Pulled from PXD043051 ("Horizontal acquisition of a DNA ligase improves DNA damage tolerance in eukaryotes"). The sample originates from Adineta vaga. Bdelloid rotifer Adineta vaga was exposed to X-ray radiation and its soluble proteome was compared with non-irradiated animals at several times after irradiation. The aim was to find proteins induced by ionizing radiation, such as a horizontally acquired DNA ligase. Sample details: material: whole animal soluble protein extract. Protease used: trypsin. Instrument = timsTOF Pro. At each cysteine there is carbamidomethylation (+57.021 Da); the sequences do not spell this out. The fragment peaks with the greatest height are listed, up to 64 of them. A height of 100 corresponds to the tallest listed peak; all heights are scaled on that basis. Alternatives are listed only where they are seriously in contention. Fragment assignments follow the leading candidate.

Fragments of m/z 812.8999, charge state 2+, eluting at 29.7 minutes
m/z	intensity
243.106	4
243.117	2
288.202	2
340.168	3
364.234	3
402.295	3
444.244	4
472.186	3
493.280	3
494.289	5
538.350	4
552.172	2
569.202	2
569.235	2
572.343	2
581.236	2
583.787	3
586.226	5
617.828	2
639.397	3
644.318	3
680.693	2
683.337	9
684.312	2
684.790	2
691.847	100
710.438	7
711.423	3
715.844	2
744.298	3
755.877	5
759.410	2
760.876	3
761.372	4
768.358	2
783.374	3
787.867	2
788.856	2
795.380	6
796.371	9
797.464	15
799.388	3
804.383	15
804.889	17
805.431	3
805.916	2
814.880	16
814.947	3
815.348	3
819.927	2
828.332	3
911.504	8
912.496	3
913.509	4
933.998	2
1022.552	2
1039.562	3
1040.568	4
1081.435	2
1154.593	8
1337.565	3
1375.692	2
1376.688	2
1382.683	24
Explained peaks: 288.202: y2 +IR, 538.350: y4 +HL, 639.397: y5 +T, 710.438: y6 +A, 797.464: y7 +S, 911.504: y8 +N, 1039.562: y9 +Q, 1154.593: y10 +D, 1382.683: y12 +PM, 691.847: y12^2+, 755.877: y13^2+ +Q, 243.106: b2 +NQ, 340.168: b3 +P, 586.226: b5 +MD, 828.332: b7 +QN, 1337.565: b12, 1022.552: y9-NH3, 683.337: y12-NH3^2+, 569.202: b5-NH3, 804.383: prec-NH3^2+, 364.234: int. HLI, 472.186: int. QPMD, 804.889: prec-NH3^2+ M+1, 1040.568: y9 M+1
Best candidate: NQPMDQNSATHLIR - 99%
Error: +4.0 ppm | Matched intensity: 66% | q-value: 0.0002 | Order taken from the database: H11-L12, I13-R14